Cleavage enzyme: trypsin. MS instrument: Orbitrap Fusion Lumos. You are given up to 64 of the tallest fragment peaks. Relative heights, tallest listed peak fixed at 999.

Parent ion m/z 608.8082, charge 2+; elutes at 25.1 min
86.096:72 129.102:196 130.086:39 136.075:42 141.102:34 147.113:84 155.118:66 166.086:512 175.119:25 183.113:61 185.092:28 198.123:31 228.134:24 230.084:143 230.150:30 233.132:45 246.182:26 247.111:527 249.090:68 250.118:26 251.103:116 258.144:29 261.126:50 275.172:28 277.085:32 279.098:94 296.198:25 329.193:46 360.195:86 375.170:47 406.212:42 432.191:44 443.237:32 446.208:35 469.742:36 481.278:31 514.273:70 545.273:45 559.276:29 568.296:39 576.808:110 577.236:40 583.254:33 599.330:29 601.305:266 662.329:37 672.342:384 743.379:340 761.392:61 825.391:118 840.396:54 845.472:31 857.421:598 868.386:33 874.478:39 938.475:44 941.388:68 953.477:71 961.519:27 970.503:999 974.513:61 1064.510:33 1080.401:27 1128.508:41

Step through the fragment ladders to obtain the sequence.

Precursor m/z 608.8082 at 2+ works out to 1215.602 Da neutral mass.

y series, read from the C-terminus, beginning at water plus a proton (19.018):
y1 175.119: +156.101 = R
y3 329.193: +154.074 = a gap that fits G + P (order open)
y4 443.237: +114.044 = N
y5 514.273: +71.036 = A
y6 601.305: +87.032 = S
y7 672.342: +71.037 = A
y8 743.379: +71.037 = A
y9 857.421: +114.042 = N
y10 970.503: +113.082 = L/I
Mass difference, last y ion to MH+: 246.11 = a gap that fits M(+15.99) + V (order open)

We read the b series from the N-terminus, starting from a proton (1.007):
b2 247.111: +246.104 = a gap that fits M(+15.99) + V (order open)
b3 360.195: +113.084 = L/I
b5 545.273: +185.078 = a gap that fits A + N, or G + Q (order open)

The steps fix (246.104 Da)LNAASAN(154.074 Da)R, where a mass stands for residues that they leave open. Each L may be isoleucine.

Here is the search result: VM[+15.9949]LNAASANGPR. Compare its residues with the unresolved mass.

- VM[+15.9949]: calculated 246.104, observed 246.104
- GP: calculated 154.074, observed 154.074
Calculated mass 1215.603 Da; observed 1215.602 Da.

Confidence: 99%
Matched peaks: 86.096 [Imm-L/I], 175.119 [y1], 183.113 [b2-CH4SO], 228.134 [internal-LN], 233.132 [internal-M[+15.9949]L-CO], 247.111 [b2], 261.126 [internal-M[+15.9949]L], 296.198 [b3-CH4SO], 329.193 [y3], 360.195 [b3], 375.170 [internal-M[+15.9949]LN], 443.237 [y4], 446.208 [internal-M[+15.9949]LNA], 481.278 [b5-CH4SO], 514.273 [y5], 545.273 [b5], 559.276 [y11++], 576.808 [precursor-CH4SO++], 601.305 [y6], 672.342 [y7], 743.379 [y8], 840.396 [y9-NH3], 857.421 [y9], 953.477 [y10-NH3], 970.503 [y10]